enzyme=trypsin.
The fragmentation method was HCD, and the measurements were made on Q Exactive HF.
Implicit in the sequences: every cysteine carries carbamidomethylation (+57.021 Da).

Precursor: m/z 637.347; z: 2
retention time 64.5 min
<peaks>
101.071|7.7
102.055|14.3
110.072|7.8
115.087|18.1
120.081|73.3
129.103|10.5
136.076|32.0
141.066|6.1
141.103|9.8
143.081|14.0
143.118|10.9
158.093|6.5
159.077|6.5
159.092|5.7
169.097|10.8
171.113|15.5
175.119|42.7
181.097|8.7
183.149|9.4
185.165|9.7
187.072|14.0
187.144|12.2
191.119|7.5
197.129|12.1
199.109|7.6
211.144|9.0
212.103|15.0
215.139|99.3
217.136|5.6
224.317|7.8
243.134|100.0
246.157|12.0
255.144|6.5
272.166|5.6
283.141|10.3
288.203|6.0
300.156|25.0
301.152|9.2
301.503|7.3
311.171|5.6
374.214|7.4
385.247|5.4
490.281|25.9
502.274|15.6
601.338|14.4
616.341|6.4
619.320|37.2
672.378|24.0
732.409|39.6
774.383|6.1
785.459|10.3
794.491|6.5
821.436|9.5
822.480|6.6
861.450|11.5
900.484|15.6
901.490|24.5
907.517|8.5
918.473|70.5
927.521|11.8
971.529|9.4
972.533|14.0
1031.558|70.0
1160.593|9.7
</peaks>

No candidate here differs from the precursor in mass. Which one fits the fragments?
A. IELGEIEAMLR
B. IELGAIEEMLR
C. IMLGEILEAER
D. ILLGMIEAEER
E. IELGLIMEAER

Which one? A, IELGEIEAMLR. Matched b and y ion counts: 10 for A, 7 for B, 2 for C, 2 for D and 6 for E.

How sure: firm
Labelled peaks: 175.119 y1 | 288.203 y2 | 490.281 y4 | 619.320 y5 | 732.409 y6 | 861.450 y7 | 918.473 y8 | 1031.558 y9 | 1160.593 y10 | 243.134 b2 | 158.093 y1-NH3 | 215.139 a2 | 143.118 int LG-CO | 159.077 int GE-CO | 171.113 int LG | 187.072 int GE | 300.156 int ELG | 102.055 immonium E